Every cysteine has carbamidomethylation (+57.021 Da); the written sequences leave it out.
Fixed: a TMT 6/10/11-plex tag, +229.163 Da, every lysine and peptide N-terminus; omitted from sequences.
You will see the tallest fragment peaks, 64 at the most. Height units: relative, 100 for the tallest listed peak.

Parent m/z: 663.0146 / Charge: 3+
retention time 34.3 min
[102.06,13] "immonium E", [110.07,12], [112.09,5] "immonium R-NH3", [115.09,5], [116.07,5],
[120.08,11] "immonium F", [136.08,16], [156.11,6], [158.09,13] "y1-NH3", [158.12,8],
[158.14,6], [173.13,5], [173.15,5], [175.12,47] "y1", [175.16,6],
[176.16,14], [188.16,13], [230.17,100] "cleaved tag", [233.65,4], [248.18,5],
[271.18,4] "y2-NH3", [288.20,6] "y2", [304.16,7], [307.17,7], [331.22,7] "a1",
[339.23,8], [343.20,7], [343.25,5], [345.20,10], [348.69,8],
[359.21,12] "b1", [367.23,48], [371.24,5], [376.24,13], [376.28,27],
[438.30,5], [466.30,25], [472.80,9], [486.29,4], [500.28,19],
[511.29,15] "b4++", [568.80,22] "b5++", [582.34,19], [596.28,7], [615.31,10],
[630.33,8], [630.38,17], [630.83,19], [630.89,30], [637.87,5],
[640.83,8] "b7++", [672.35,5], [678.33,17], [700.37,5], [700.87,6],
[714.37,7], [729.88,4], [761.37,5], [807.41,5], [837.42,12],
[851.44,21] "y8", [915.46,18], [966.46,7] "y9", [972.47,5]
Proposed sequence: EW(+3.99)KDDSGFQGSLR
Posterior probability: 90%
PTMs: oxidation to kynurenine on W2
Chemical formula: C81[13C]8H137N21[15N]2O28
Calculated mass: 1986.0212 Da
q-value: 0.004
Protein: Immunoglobulin-like and fibronectin type III domain-containing protein 1 (Igfn1, Q3KNY0)
Order taken from the database: W2-D4, S6-G7, F8-S11

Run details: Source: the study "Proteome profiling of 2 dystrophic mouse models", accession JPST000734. Organism: Mus musculus. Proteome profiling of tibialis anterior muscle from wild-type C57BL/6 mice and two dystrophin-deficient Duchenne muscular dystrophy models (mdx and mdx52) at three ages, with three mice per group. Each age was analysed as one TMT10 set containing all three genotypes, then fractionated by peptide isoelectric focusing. Recorded for this sample: strain: C57BL/6 background; material: tibialis anterior muscle; health: mixed: healthy and Duchenne muscular dystrophy models; time: 80 weeks of age; multiplexed genotypes: wild type, mdx, mdx52 (3 mice each); fraction: IEF fraction 44. Cleavage enzyme: trypsin. The fragmentation method was HCD, and the measurements were made on Q Exactive.